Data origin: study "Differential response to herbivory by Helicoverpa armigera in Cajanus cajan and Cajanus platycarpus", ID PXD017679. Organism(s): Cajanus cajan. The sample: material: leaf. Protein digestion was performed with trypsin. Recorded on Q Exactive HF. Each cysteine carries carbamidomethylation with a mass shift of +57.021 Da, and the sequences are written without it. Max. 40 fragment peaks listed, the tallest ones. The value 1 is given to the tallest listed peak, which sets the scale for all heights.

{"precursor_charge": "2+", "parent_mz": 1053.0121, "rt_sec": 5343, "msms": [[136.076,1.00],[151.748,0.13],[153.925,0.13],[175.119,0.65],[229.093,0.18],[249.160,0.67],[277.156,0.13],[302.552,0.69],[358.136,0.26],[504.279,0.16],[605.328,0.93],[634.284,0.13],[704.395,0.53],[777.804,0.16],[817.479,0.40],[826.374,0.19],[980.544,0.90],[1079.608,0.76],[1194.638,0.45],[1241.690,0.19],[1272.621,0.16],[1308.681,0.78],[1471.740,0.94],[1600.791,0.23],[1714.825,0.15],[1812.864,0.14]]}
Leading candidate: YINNEYNDVYLVTTLDR (firm)
Formula: C94H141N23O32
Precursor mass error: -0.8 ppm
Bonds covered: 13 of 16
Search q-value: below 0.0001
Neutral mass: 2104.010 Da
Stretches of unproven order: Y1-I2, T14-D16
Annotation: 136.076 -> immonium Y; 1471.740 -> y12; 605.328 -> y5; 980.544 -> y8; 1308.681 -> y11; 1079.608 -> y9; 249.160 -> a2; 175.119 -> y1; 704.395 -> y6; 1194.638 -> y10; 817.479 -> y7; 358.136 -> internal NNE; 1600.791 -> y13; 229.093 -> internal NN; 504.279 -> y4; 1714.825 -> y14; 634.284 -> b5; 277.156 -> b2